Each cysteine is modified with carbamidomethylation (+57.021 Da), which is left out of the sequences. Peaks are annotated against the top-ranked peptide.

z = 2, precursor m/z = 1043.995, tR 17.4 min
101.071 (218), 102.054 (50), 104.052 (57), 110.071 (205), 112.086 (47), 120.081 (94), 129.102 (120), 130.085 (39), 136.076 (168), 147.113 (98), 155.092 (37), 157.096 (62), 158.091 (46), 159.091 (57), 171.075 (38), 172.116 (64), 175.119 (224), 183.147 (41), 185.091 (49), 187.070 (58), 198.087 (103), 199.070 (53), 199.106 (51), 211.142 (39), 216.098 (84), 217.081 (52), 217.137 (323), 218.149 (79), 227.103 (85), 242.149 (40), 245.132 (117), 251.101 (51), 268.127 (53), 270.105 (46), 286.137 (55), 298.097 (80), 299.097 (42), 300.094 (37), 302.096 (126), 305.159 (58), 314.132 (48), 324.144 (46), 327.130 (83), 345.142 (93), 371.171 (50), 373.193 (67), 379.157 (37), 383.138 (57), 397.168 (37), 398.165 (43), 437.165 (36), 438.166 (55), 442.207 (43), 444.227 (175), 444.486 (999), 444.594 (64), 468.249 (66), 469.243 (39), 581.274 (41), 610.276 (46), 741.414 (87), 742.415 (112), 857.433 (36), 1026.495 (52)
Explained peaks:
y1 147.113
y2 218.149
y4 468.249
b2 245.132
b3 373.193
y1-H2O 129.102
y1-NH3 130.085
b4-H2O 442.207
a2 217.137
imm(Q) 101.071
imm(E) 102.054
imm(M) 104.052
imm(Y) 136.076
Putative peptide: MIQSELPESM[+15.9949]EGTAVSYAK
How sure: 90%
Formula: C88H143N21O33S2
Calculated monoisotopic mass: 2085.9599 Da
Matched intensity: 25%
From protein: Dynein light chain (CLF_101849, G7Y6P7)
Species: Clonorchis sinensis
Residues the ladder does not order: M1-I2, S4-V15, S16-Y17

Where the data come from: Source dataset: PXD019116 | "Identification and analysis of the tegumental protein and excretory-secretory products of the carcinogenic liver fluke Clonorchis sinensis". Species listed for the study: Rattus norvegicus and Clonorchis sinensis. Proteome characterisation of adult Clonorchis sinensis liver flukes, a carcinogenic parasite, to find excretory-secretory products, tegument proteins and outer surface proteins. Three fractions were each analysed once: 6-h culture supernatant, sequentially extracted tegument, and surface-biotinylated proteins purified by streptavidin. Proteins in urea lysis buffer were acetone precipitated, reduced, alkylated and trypsin digested, then desalted on Strata X SPE. NanoLC (EASY-nLC 1000, C18) coupled to an LTQ Orbitrap Elite, data-dependent top-20 HCD. Conditions of this sample: time: adult stage. Proteins were proteolysed with trypsin. What were the spectra measured on? LTQ Orbitrap Elite.